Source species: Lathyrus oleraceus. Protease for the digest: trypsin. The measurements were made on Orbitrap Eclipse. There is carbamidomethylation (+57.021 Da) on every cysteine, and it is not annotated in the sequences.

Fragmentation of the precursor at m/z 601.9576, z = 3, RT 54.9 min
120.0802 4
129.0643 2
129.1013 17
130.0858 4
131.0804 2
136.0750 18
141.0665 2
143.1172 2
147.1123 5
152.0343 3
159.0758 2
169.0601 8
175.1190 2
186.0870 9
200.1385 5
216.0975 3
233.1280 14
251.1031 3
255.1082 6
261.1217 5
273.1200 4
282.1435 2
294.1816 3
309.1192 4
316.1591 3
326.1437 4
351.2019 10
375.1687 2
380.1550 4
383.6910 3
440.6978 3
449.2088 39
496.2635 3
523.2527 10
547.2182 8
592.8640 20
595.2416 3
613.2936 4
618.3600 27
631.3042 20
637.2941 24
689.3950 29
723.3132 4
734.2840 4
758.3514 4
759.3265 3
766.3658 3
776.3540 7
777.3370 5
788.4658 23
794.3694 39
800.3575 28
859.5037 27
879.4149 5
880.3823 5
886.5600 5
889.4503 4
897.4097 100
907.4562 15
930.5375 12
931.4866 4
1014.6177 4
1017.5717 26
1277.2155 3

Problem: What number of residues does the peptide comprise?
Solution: A total of 16 residues.

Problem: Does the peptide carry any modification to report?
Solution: No, none.

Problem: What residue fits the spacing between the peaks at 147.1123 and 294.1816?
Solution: The separation is 147.0693, consistent with phenylalanine (F) at residue mass 147.0684.

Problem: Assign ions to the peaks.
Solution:
147.1123 → y1
294.1816 → y2
351.2019 → y3
523.2527 → y5
637.2941 → y6
800.3575 → y7
897.4097 → y8
449.2088 → y8++
200.1385 → b2
631.3042 → b6
316.1591 → b6++
794.3694 → b7
907.4562 → b8
129.1013 → y1-H2O
130.0858 → y1-NH3
880.3823 → y8-NH3
440.6978 → y8-NH3++
613.2936 → b6-H2O
776.3540 → b7-H2O
777.3370 → b7-NH3
889.4503 → b8-H2O
216.0975 → int TN
233.1280 → int PY-CO
261.1217 → int PY
375.1687 → int PYN
547.2182 → int PYNGD
120.0802 → immonium F
136.0750 → immonium Y

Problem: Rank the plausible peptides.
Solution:
#1 AKTNTDYLPYNGDGFK [very high]

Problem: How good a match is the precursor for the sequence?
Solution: Expected m/z 601.9565; deviation +1.9 ppm.

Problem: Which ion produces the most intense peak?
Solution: m/z 897.4097 corresponds to y8, i.e. the last 8 residues (PYNGDGFK), charge 1+.

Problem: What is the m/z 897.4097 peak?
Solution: What appears at m/z 897.4097 is y8, namely the last 8 residues (PYNGDGFK), charge 1+.